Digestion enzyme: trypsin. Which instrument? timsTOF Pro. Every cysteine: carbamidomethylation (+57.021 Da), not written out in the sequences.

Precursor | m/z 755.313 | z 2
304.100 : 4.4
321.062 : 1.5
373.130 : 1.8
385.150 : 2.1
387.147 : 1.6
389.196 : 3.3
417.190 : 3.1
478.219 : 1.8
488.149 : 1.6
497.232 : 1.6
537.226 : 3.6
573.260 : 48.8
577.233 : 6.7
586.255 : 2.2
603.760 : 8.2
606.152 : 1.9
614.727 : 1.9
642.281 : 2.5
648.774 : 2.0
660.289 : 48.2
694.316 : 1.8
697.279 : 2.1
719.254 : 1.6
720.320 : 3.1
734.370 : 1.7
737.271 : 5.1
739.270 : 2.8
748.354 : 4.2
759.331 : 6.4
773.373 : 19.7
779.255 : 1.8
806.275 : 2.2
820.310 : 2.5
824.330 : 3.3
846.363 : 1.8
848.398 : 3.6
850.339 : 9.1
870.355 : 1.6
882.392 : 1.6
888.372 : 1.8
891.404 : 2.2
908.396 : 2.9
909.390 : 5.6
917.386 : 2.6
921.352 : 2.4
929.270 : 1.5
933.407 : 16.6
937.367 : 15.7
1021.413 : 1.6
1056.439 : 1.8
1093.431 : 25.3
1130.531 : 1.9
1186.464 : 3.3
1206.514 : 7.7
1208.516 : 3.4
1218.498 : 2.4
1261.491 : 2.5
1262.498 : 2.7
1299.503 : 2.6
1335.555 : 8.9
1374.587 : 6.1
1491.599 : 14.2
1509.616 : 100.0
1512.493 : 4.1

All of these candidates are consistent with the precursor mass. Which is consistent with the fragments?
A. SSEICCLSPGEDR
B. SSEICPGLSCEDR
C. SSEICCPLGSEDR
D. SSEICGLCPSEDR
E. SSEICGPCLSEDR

A, that is, SSEICCLSPGEDR. Matched b and y ions stand at 11 for A, 7 for B, 9 for C, 7 for D and 7 for E.

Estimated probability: 99%
Fragment matches:
mz,ion
1509.616,precursor
573.260,y5
660.289,y6
1093.431,y9
773.373,y7
933.407,y8
937.367,b8
850.339,b7
1335.555,y11
603.760,y10++
1206.514,y10
417.190,b4
642.281,y6-H2O